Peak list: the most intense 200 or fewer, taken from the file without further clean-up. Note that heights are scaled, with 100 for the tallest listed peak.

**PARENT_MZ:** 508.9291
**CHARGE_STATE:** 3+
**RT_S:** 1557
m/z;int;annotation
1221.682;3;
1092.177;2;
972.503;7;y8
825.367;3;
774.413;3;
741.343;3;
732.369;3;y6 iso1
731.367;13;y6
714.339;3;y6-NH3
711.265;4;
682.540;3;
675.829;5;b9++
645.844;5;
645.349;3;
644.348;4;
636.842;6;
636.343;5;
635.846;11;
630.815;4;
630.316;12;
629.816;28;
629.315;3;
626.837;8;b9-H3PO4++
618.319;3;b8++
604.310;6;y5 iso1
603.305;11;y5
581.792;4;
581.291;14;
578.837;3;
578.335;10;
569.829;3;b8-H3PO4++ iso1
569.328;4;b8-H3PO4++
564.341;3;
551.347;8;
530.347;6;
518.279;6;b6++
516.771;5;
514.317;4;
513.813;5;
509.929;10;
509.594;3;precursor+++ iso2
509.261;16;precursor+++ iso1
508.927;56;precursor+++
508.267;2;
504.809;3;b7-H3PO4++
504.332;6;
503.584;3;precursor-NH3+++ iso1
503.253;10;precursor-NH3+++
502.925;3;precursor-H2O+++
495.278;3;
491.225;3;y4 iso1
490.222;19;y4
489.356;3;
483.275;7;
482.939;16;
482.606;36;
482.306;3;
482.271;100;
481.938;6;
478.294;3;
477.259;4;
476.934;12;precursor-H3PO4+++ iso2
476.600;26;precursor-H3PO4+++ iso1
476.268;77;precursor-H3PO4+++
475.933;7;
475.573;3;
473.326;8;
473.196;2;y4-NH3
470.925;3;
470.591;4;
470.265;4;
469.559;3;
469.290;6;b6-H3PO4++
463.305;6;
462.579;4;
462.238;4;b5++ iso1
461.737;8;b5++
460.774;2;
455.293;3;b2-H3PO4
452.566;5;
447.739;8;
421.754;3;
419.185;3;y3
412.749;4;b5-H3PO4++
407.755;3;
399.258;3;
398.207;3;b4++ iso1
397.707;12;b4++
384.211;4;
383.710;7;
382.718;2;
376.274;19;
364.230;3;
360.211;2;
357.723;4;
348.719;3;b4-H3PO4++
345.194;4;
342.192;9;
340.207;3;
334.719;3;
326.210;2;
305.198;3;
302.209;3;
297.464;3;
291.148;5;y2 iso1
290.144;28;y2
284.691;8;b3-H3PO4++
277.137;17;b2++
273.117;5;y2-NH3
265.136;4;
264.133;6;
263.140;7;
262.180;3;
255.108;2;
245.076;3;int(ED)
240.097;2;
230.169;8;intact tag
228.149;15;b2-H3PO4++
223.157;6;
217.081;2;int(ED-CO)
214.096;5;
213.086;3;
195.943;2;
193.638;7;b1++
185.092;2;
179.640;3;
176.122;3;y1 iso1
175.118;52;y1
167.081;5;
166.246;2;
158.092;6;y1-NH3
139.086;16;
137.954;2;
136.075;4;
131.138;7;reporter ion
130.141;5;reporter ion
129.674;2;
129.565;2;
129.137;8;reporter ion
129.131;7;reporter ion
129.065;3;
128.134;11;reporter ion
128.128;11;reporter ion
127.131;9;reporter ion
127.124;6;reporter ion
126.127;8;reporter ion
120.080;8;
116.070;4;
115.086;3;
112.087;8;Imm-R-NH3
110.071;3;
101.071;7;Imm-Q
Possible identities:
  (tmt)-RS(ph)LQQLAEDR, confident, 99%
Modifications: a TMT 6/10/11-plex tag on the N-terminus and phosphorylation on S2 | Chemical formula: C57[13C]4H107N19[15N]O23P | Calculated mass: 1523.7660 Da | Precursor error: -0.4 ppm | Share of listed intensity explained: 50% | Species: Danio rerio | Observed mass: 1523.765 Da

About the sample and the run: In terms of species, the sample is from Danio rerio. Experimental condition: material: liver; extract: IMAC phosphopeptide enrichment; tmt mix: wild type and elovl6 knockout livers. Enzyme used for proteolysis: trypsin. Instrument: Q Exactive Plus (fragmentation by HCD).